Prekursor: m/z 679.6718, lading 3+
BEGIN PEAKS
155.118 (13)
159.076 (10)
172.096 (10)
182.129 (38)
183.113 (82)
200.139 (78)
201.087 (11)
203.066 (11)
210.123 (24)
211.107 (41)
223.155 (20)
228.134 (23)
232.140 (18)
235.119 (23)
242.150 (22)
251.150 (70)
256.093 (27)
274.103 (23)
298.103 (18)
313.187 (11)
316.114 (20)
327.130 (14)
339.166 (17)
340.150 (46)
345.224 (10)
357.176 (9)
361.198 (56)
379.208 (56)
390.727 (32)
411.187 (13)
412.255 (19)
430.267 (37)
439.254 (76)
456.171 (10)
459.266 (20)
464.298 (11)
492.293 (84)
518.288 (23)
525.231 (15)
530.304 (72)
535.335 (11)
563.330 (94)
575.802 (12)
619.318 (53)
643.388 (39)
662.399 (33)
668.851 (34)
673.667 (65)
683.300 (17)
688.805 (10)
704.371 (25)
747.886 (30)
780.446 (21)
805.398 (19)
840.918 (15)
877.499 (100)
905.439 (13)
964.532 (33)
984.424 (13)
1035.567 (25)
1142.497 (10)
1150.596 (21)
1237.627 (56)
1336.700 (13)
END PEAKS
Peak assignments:
159.076 → SA internal
200.139 → a2+
201.087 → EA internal
203.066 → DS internal
210.123 → b2-H2O+
211.107 → b2-NH3+
223.155 → HI-CO internal
228.134 → b2+
232.140 → y2+
235.119 → PH internal
251.150 → HI internal
256.093 → ADS-H2O internal
274.103 → ADS internal
298.103 → EAD-H2O internal
316.114 → EAD internal
339.166 → b3-H2O+
340.150 → b3-NH3+
345.224 → y3+
357.176 → b3+
390.727 → y7++
411.187 → b4-NH3+
412.255 → IANI internal
439.254 → y8++
459.266 → y4+
518.288 → y10++
525.231 → b5-H2O+
530.304 → y5+
575.802 → y11++
619.318 → y12++
643.388 → y6+
668.851 → y13++
673.667 → precursor-H2O+++
683.300 → b7-H2O+
688.805 → b14-H2O++
704.371 → y14++
747.886 → y15++
780.446 → y7+
805.398 → y16++
840.918 → y17++
877.499 → y8+
905.439 → y18++
964.532 → y9+
984.424 → b10-H2O+
1035.567 → y10+
1142.497 → b12-H2O+
1150.596 → y11+
1237.627 → y12+
1336.700 → y13+
Likeliest peptide: QVEADSAVSDASPHIANIGR
Assignment confidence: high, 99%
Theoretical neutral mass: 2035.9923 Da; Precursor mass error: +0.6 ppm; Matched intensity: 71%; Source protein: F-actin-capping protein subunit beta (PLOB_00039598, A0ABN8MZC2); Protein positions: 221-240; Taxon: Porites lobata; Stretches of unproven order: Q1-V2, G19-R20

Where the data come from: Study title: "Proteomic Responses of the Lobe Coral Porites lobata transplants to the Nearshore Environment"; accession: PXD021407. The sample analysed here came from Porites lobata. Sample details: material: coral fragment; extract: host S9 post-mitochondrial protein fraction, tryptic digest. Digested with trypsin. The spectra come from Q Exactive, and fragmentation was by HCD.